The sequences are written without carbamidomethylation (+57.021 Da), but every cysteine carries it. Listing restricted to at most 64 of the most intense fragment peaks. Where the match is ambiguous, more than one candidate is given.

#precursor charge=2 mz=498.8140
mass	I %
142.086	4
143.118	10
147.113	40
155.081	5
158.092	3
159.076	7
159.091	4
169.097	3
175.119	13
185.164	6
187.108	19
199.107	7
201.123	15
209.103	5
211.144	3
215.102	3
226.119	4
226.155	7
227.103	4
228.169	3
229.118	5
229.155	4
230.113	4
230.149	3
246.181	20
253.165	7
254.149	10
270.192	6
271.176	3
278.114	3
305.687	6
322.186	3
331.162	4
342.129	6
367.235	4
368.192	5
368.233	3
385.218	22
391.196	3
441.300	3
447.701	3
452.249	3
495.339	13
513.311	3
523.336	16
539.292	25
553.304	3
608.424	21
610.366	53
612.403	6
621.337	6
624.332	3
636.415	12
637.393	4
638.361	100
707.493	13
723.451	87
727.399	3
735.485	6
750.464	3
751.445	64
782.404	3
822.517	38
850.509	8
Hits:
- DLRPGVIVK (0.99)
Modified residues: none | Elemental formula: C45H81N13O12 | Intensity explained: 67% | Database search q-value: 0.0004 | Protein match: S-adenosylmethionine synthase (MMYC01_209380, A0A175VQG1) | Taxon: Madurella mycetomatis | Precursor neutral mass: 995.613 Da
Explained peaks:
- 638.361: b(6)
- 723.451: a(7)
- 751.445: b(7)
- 610.366: a(6)
- 147.113: y(1)
- 822.517: a(8)
- 539.292: b(5)
- 385.218: b(3)
- 246.181: y(2)
- 201.123: a(2)
- 254.149: int PGV
- 850.509: b(8)
- 621.337: b(6)-NH3
- 612.403: y(6)
- 270.192: int LR
- 155.081: int PG
- 368.192: b(3)-NH3
- 229.118: b(2)
- 367.235: int PGVI
- 229.155: y(2)-NH3
- 441.300: y(8) 2+
- 228.169: y(2)-H2O

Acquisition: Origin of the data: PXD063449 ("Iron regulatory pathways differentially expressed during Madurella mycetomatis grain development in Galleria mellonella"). This sample is of Madurella mycetomatis origin. Sample details: strain: MM55; material: mycelia; treatment: iron limitation; time: 7 days; medium: iron-deplete yeast nitrogen base with glucose and glutamine, pH 6.5; extract: SDS lysate, FASP tryptic digest. Cleavage enzyme: trypsin. For these measurements the instrument was Q Exactive and fragmentation was done by HCD.